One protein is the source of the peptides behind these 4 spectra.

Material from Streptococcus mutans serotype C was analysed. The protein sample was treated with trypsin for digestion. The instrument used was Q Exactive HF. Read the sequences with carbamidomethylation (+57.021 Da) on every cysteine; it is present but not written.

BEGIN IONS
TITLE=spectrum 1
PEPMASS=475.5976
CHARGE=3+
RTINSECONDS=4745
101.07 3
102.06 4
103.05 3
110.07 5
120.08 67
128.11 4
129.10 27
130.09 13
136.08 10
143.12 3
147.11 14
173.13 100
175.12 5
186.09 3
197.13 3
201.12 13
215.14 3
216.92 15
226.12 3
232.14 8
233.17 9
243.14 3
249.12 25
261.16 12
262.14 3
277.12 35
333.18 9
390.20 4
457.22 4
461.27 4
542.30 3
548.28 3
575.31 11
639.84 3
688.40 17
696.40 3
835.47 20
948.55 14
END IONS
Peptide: SIFEIFINKGEK (99%)
Explained peaks: 173.13 = a2; 120.08 = imm. F; 277.12 = int FE; 129.10 = y1-H2O; 249.12 = int FE-CO; 835.47 = y7; 688.40 = y6; 147.11 = y1; 948.55 = y8; 130.09 = y1-NH3; 201.12 = b2; 261.16 = int IF; 575.31 = y5; 233.17 = int IF-CO; 333.18 = y3; 390.20 = int IFE; 461.27 = y4; 102.06 = imm. E; 243.14 = int NK; 639.84 = b11++

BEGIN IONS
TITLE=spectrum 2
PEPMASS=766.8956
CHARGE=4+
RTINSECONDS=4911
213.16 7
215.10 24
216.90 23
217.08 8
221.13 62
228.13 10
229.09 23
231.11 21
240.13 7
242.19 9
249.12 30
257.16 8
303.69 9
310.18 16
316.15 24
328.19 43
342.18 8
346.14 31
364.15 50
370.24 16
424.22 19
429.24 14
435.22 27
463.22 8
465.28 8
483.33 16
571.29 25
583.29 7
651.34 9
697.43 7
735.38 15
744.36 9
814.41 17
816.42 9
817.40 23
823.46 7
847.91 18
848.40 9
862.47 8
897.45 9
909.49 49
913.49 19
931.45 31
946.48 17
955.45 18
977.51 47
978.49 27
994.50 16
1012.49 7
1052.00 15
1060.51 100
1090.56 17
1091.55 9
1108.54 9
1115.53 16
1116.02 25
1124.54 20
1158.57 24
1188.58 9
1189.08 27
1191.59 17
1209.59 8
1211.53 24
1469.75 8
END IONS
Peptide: FTDVLIKQPNDVTEHFRDPQIFNYK (99%)
Explained peaks: 1060.51 = y17++; 221.13 = a2; 364.15 = b3; 909.49 = y7; 328.19 = int DVL; 346.14 = b3-H2O; 249.12 = b2; 435.22 = a4; 571.29 = y4; 1116.02 = y18-NH3++; 316.15 = int TDV; 215.10 = int DV; 231.11 = b2-H2O; 1124.54 = y18++; 424.22 = y3; 847.91 = y13++; 1115.53 = y18-H2O++; 483.33 = int LIKQ; 310.18 = y2; 370.24 = int IKQ; 1052.00 = y17-NH3++; 897.45 = y14++; 242.19 = int IK; 1188.58 = y19++; 257.16 = int KQ; 217.08 = int TD; 463.22 = b4; 213.16 = int VL

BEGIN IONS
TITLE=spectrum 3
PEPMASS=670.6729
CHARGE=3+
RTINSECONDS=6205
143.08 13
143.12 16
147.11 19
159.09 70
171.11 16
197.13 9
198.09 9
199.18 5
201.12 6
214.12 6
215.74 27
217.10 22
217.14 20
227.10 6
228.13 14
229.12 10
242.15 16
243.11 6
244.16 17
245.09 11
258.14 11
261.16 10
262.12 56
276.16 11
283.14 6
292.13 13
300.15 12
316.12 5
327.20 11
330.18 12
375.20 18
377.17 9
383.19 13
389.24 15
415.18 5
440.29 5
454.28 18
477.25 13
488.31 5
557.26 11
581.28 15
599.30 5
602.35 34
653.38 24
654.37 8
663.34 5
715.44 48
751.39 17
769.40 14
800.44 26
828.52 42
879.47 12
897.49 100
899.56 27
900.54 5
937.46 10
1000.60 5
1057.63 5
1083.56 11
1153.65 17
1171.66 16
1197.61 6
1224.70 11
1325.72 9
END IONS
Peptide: FNLFYQNWPFGAAHGLK (99%)
Explained peaks: 897.49 = y9; 159.09 = imm. W; 262.12 = b2; 800.44 = y8; 653.38 = y7; 147.11 = y1; 375.20 = b3; 454.28 = y4; 581.28 = int PFGAAH; 1083.56 = y10; 245.09 = b2-NH3; 1197.61 = y11; 663.34 = y12++; 599.30 = y11++

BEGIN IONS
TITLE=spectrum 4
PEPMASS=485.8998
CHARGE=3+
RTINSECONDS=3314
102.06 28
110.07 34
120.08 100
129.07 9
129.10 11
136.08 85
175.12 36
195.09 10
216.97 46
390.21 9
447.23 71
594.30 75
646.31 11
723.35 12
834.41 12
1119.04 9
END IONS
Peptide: AGEQYALEFGSQR (99%)
Explained peaks: 120.08 = imm. F; 136.08 = imm. Y; 594.30 = y5; 447.23 = y4; 175.12 = y1; 102.06 = imm. E; 723.35 = y6; 390.21 = y3; 129.07 = b2

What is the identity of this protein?
Sucrose-6-phosphate hydrolase (scrB, P13522).

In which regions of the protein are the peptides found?
FNLFYQNWPFGAAHGLK (58-74), FTDVLIKQPNDVTEHFRDPQIFNYK (150-174), AGEQYALEFGSQR (407-419), SIFEIFINKGEK (437-448).

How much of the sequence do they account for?
The coverage comes to 67 of 479 residues, or 14%.